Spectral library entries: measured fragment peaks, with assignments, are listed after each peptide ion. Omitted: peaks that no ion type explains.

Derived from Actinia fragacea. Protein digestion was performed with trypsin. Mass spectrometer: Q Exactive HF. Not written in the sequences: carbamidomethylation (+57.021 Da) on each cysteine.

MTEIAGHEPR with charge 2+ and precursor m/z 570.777
-----
102.055	0.14 [immonium E]
104.053	0.24 [immonium M]
110.071	0.21 [immonium H]
175.118	0.18 [y1]
205.100	0.27 [a2]
213.086	0.07 [int(TE-H2O)]
215.084	0.30 [b2-H2O]
231.097	0.17 [int(TE)]
233.094	0.27 [b2]
272.171	0.64 [y2]
333.668	0.11 [y6^2]
344.126	0.44 [b3-H2O]
362.136	0.31 [b3]
390.210	0.12 [y7^2]
395.166	0.08 [int(AGHE)]
401.213	0.10 [y3]
445.726	0.13 [y8-H2O^2]
505.255	0.21 [y9^2]
538.270	0.14 [y4]
595.291	0.58 [y5]
666.328	1.00 [y6]
779.412	0.44 [y7]
908.454	0.46 [y8]
1009.501	0.25 [y9]
-----
Estimated confidence: 0.99

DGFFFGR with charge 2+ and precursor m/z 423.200
-----
120.081	1.00 [immonium F]
145.060	0.04 [a2]
158.092	0.02 [y1-NH3]
173.055	0.05 [b2]
175.118	0.08 [y1]
177.102	0.04 [int(GF-CO)]
205.097	0.02 [int(GF)]
215.113	0.04 [y2-NH3]
232.139	0.08 [y2]
267.148	0.10 [int(FF-CO)]
295.143	0.03 [int(FF)]
320.123	0.02 [b3]
362.181	0.04 [y3-NH3]
379.207	0.28 [y3]
509.248	0.02 [y4-NH3]
526.275	0.52 [y4]
673.341	0.07 [y5]
-----
Estimated confidence: 0.99

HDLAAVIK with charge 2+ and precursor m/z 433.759
-----
110.071	1.00 [immonium H]
129.102	0.68 [y1-H2O]
130.086	0.51 [y1-NH3]
143.117	0.08 [int(AV-CO)]
147.112	0.78 [y1]
171.112	0.11 [int(AV)]
253.092	0.36 [b2]
260.196	0.28 [y2]
300.154	0.11 [int(DLA)]
338.180	0.14 [a3]
348.164	0.09 [b3-H2O]
366.175	0.17 [b3]
371.190	0.16 [int(DLAA)]
437.212	0.22 [b4]
480.254	0.08 [a5]
508.249	0.82 [b5]
579.322	0.20 [a6]
607.316	0.74 [b6]
614.420	0.10 [y6]
729.446	0.21 [y7]
-----
Estimated confidence: 0.99

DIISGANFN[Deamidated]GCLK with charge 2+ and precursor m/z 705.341
-----
120.081	0.04 [immonium F]
129.102	0.05 [y1-H2O]
130.086	0.03 [y1-NH3]
147.112	0.09 [y1]
201.122	1.00 [a2]
216.097	0.04 [int(SGA)]
229.117	0.65 [b2]
260.195	0.05 [y2]
329.180	0.03 [int(ISGA)]
333.085	0.03 [int(N[Deamidated]GC)]
342.201	0.11 [b3]
420.226	0.07 [y3]
429.232	0.03 [b4]
477.246	0.32 [y4]
592.273	0.37 [y5]
739.340	0.20 [y6]
836.356	0.04 [y7-NH3]
853.381	0.19 [y7]
924.419	0.08 [y8]
981.440	0.34 [y9]
1050.455	0.06 [y10-H2O]
1051.442	0.04 [y10-NH3]
1068.472	0.66 [y10]
1181.557	0.14 [y11]
-----
Estimated confidence: 0.99